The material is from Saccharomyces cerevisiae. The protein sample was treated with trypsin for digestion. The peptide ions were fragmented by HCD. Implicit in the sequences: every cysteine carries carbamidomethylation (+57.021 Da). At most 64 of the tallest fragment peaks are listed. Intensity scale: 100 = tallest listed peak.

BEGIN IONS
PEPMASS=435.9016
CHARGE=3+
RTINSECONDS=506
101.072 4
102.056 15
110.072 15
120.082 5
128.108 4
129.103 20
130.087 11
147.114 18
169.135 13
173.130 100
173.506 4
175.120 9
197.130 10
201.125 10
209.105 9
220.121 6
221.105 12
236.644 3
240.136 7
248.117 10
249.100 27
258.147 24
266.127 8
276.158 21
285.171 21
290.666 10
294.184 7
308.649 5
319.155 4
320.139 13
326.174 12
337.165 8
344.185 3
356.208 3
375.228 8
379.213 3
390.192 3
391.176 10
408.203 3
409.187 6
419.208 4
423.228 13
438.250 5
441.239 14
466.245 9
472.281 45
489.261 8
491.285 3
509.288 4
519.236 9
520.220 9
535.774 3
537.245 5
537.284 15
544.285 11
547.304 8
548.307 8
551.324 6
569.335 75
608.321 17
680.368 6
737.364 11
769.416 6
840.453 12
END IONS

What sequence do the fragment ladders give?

The precursor's neutral mass is 1304.683 Da, given m/z 435.9016 and charge 3+.

y-ion series, C-terminus onward, starting at 19.018 (water plus a proton):
y1 147.114: +128.096 = K
y2 276.158: +129.044 = E
y3 375.228: +99.070 = V
y4 472.281: +97.053 = P
y5 569.335: +97.054 = P
y7 769.416: +200.081 = a gap, perhaps A + E
y8 840.453: +71.037 = A
End of the y ladder to MH+: 465.24 = unidentified residues

Reading from the N-terminal end, the b series starts at a proton (1.007):
b2 201.125: +200.118 = a gap, perhaps L/I + S, or T + V
b4 466.245: +265.120 = a gap, perhaps H + Q
b5 537.284: +71.039 = A
b6 608.321: +71.037 = A
b7 737.364: +129.043 = E

So far the sequence reads {200.118}{265.120}AAEPPVEK, with masses in place of the unread parts.

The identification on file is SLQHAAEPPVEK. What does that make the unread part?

200.118 = SL (calculated 200.116)
265.120 = QH (calculated 265.117)
Total: 1304.672 Da calculated, 1304.683 Da from the precursor.

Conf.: 99%
Ions assigned: y1 (147.11), y2 (276.16), y3 (375.23), y4 (472.28), y4^2+ (236.64), y5 (569.34), y5^2+ (285.17), y7 (769.42), y8 (840.45), y9^2+ (489.26), b2 (201.13), b4 (466.25), b5 (537.28), b6 (608.32), b7 (737.36), y1-H2O (129.10), y1-NH3 (130.09), y2-H2O (258.15), y5-H2O (551.32), y6-H2O (680.37), y10-H2O^2+ (544.29), a2 (173.13), a4 (438.25), a5 (509.29), internal-PV-CO (169.14), internal-PV (197.13), internal-HA (209.11), internal-QH (266.13), internal-PPV (294.18), internal-PVE (326.17), internal-QHA (337.17), internal-LQH (379.21), internal-QHAA (408.20), internal-HAAE (409.19), internal-EPPV (423.23), Imm-Q (101.07), Imm-E (102.06), Imm-H (110.07)